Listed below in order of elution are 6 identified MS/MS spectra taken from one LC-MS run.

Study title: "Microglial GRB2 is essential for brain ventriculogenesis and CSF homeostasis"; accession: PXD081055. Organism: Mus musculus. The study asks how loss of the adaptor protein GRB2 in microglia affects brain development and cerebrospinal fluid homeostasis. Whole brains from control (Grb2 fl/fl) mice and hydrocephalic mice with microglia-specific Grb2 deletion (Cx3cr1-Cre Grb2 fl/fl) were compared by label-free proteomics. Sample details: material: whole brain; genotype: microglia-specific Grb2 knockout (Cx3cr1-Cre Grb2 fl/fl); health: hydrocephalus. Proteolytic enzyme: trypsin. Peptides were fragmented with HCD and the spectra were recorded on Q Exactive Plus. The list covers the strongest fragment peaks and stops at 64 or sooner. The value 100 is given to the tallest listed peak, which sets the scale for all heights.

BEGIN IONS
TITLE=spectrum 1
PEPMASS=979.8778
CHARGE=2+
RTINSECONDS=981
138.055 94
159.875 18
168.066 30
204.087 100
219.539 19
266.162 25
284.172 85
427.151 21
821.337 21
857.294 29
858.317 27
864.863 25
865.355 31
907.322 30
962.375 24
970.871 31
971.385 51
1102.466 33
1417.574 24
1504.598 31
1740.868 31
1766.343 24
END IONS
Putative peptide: DDSHSAEDSEDEKDDHK
Estimated confidence: 90%
Formula: C75H111N23O39
Cleavages seen: 5 of 16
Source protein: Nuclear ubiquitous casein and cyclin-dependent kinase substrate 1 (Nucks1, Q80XU3)
Residues: 71-87
Peaks accounted for: 284.172 = y(2), 1102.466 = y(9), 1504.598 = y(13), 970.871 = precursor-H2O^2+, 857.294 = b(8), 266.162 = y(2)-H2O, 1417.574 = y(12), 821.337 = y(14)^2+

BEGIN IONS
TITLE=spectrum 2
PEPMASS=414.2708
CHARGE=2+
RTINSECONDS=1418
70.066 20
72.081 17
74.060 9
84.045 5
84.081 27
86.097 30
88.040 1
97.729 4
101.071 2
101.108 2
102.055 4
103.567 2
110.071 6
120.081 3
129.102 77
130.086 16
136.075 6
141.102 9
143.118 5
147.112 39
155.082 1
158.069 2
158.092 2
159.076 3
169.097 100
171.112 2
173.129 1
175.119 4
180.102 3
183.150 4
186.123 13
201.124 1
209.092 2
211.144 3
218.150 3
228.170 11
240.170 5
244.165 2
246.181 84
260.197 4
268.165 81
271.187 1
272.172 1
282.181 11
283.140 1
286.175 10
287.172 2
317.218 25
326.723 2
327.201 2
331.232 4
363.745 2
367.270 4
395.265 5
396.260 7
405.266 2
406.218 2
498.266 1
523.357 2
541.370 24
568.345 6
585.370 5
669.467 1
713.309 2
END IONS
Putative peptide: TGKPIAIK
Estimated confidence: 99%
Formula: C38H70N10O10
Cleavages seen: 6 of 7
Source protein: Cold shock domain-containing protein E1 (Csde1, Q91W50)
Residues: 79-86
Peaks accounted for: 129.102 = y(1)-H2O, 147.112 = y(1), 86.097 = Imm-L/I, 84.081 = Imm-K-NH3, 541.370 = y(5), 70.066 = Imm-P, 130.086 = y(1)-NH3, 282.181 = int. PIA, 74.060 = a(1), 396.260 = int. GKPI, 568.345 = b(6), 395.265 = int. PIAI, 260.197 = y(2), 331.232 = y(3), 159.076 = b(2), 101.108 = Imm-K, 287.172 = b(3), 363.745 = y(7)^2+, 405.266 = precursor-H2O^2+, 326.723 = y(6)-NH3^2+, 271.187 = y(5)^2+, 669.467 = y(6)

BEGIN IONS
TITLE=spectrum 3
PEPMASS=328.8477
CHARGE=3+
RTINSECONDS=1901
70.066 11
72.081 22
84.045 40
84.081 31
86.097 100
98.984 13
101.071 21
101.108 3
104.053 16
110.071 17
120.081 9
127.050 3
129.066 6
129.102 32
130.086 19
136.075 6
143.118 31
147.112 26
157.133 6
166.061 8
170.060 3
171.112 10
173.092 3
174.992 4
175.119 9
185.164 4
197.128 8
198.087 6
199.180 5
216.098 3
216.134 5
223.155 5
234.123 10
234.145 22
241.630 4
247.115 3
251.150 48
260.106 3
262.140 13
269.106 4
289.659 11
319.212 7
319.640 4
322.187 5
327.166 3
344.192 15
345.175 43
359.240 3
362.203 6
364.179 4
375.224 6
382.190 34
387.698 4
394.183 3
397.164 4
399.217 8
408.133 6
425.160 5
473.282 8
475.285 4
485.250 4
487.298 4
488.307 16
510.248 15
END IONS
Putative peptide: LHMQLQSK
Estimated confidence: 99%
Formula: C42H73N13O12S
Cleavages seen: 6 of 7
Source protein: Beta-soluble NSF attachment protein (Napb, P28663)
Residues: 71-78
Peaks accounted for: 86.097 = Imm-L/I, 251.150 = b(2), 345.175 = y(3)-NH3, 84.045 = Imm-Q-NH3, 382.190 = b(3), 129.102 = y(1)-H2O, 84.081 = Imm-K-NH3, 147.112 = y(1), 234.145 = y(2), 101.071 = Imm-Q, 130.086 = y(1)-NH3, 110.071 = Imm-H, 104.053 = Imm-M, 344.192 = y(3)-H2O, 510.248 = b(4), 362.203 = y(3), 198.087 = int. QS-H2O, 216.134 = y(2)-H2O, 223.155 = a(2), 397.164 = int. HMQ, 269.106 = int. HM, 364.179 = b(3)-H2O, 475.285 = y(4), 173.092 = y(3)-NH3^2+, 101.108 = Imm-K, 216.098 = int. QS, 260.106 = int. MQ, 247.115 = b(4)-NH3^2+

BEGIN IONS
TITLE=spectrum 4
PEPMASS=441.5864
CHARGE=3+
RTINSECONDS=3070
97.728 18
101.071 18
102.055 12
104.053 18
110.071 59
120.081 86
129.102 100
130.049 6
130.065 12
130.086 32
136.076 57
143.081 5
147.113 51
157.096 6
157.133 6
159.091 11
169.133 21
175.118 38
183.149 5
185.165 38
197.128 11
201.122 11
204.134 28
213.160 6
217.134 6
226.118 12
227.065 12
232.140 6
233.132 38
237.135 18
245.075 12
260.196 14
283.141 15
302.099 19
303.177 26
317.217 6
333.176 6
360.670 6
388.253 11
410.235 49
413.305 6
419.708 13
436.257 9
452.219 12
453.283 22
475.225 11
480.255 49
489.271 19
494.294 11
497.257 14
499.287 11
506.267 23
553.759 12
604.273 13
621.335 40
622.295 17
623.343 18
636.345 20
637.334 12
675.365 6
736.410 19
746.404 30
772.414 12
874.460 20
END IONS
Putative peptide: VLVHTDAAQALGK
Estimated confidence: 99%
Formula: C58H99N17O18
Cleavages seen: 8 of 12
Source protein: Selenocysteine lyase (Scly, Q9JLI6)
Residues: 216-228
Peaks accounted for: 129.102 = y(1)-H2O, 110.071 = Imm-H, 147.113 = y(1), 185.165 = a(2), 130.086 = y(1)-NH3, 204.134 = y(2), 506.267 = y(10)^2+, 874.460 = y(9), 736.410 = b(7), 101.071 = Imm-Q, 497.257 = y(10)-H2O^2+, 499.287 = y(5)-NH3, 388.253 = y(4), 213.160 = b(2), 317.217 = y(3)

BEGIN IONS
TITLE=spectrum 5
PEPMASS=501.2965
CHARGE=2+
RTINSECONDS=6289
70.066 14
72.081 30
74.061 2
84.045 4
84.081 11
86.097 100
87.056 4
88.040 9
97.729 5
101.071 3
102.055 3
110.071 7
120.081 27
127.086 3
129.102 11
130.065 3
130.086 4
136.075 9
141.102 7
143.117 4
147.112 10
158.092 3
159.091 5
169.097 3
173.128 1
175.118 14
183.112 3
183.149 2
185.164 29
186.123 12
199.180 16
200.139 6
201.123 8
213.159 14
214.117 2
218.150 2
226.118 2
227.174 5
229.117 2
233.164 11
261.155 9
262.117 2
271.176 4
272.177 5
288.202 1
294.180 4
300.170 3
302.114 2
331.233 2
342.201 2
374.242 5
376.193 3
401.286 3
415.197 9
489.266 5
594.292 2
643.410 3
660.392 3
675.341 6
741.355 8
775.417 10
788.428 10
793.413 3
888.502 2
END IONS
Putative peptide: LLDLSELAK
Estimated confidence: 99%
Formula: C45H80N10O15
Cleavages seen: 6 of 8
Source protein: MKIAA0148 protein (Git2, Q5DU47)
Residues: 299-307
Peaks accounted for: 86.097 = Imm-L/I, 199.180 = a(2), 84.081 = Imm-K-NH3, 129.102 = y(1)-H2O, 775.417 = y(7), 147.112 = y(1), 88.040 = Imm-D, 201.123 = y(2)-NH3, 200.139 = y(2)-H2O, 227.174 = b(2), 130.086 = y(1)-NH3, 84.045 = Imm-E-H2O, 660.392 = y(6), 102.055 = Imm-E, 888.502 = y(8), 342.201 = b(3), 218.150 = y(2), 331.233 = y(3)

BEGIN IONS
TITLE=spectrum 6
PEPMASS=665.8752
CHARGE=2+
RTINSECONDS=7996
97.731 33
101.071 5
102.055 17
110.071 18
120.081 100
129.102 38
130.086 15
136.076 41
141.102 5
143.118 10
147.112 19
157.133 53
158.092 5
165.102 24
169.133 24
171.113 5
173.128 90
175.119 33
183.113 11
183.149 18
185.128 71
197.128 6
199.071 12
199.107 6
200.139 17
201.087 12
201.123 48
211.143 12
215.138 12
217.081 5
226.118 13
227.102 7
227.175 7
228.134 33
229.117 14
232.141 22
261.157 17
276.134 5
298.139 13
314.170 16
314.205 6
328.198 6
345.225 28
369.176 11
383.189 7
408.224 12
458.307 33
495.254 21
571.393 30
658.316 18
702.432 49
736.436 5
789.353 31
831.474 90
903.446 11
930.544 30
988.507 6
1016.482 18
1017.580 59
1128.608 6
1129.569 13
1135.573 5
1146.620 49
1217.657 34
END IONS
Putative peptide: IAESVEMLILGR
Estimated confidence: 99%
Formula: C58H103N15O18S
Cleavages seen: 11 of 11
Source protein: Solute carrier family 2, facilitated glucose transporter member 3 (Slc2a3, P32037)
Residues: 113-124
Peaks accounted for: 831.474 = y(7), 185.128 = b(2), 1017.580 = y(9), 157.133 = a(2), 1146.620 = y(10), 702.432 = y(6), 201.123 = int. VE-CO, 1217.657 = y(11), 458.307 = y(4), 175.119 = y(1), 930.544 = y(8), 571.393 = y(5), 345.225 = y(3), 232.141 = y(2), 102.055 = Imm-E, 314.170 = b(3), 229.117 = int. VE, 201.087 = int. AE, 199.071 = int. ES-H2O, 143.118 = int. LG-CO, 383.189 = b(4)-H2O, 227.175 = int. LI, 1128.608 = y(10)-H2O, 328.198 = y(3)-NH3, 217.081 = int. ES, 158.092 = y(1)-NH3, 171.113 = int. LG